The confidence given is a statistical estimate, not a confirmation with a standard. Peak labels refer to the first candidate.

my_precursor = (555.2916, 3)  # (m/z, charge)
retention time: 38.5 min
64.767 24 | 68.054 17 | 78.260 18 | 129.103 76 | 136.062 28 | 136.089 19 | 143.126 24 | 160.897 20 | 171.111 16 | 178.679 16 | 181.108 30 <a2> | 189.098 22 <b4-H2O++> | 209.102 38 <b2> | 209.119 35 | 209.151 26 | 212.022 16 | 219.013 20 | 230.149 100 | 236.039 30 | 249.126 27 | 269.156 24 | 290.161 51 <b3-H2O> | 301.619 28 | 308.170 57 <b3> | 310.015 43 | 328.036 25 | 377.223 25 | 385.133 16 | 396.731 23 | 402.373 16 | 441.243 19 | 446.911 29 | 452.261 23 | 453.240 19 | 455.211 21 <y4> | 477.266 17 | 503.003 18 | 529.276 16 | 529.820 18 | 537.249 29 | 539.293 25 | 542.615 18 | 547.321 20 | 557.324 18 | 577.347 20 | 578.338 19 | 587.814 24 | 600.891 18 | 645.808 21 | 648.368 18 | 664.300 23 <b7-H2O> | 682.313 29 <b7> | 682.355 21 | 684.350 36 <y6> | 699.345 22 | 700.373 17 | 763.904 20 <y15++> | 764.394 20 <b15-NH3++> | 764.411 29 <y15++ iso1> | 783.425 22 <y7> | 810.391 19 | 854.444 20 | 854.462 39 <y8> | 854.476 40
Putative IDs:
* HAVSEGTKAVTKFTST (prob. 0.99)
Modifications: none
Error: -2.8 ppm
Cleavages seen: 8 of 15
Organism: Chlamydomonas reinhardtii
Observed mass: 1662.853 Da
Residues whose order the peaks leave open: S4-T7, T11-K12, F13-T16

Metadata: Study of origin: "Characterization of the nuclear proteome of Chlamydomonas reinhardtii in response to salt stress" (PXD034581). This one is from Chlamydomonas reinhardtii. Nuclei isolated and nuclear proteins extracted (CelLytic PN kit); DTT reduction, iodoacetamide alkylation, trypsin digestion, C18 STAGE-tip desalting; nanoLC (Acquity, BEH130 C18, 85 min gradient) with CaptiveSpray on a Q-TOF maXis 3G, LC-MS/MS. Sample details: strain: CC-503 cw92 mt+; material: cells; extract: nuclear proteins; medium: TAP medium; time: 24 h. The protein sample was treated with trypsin for digestion. The experiment used maXis as its mass spectrometer.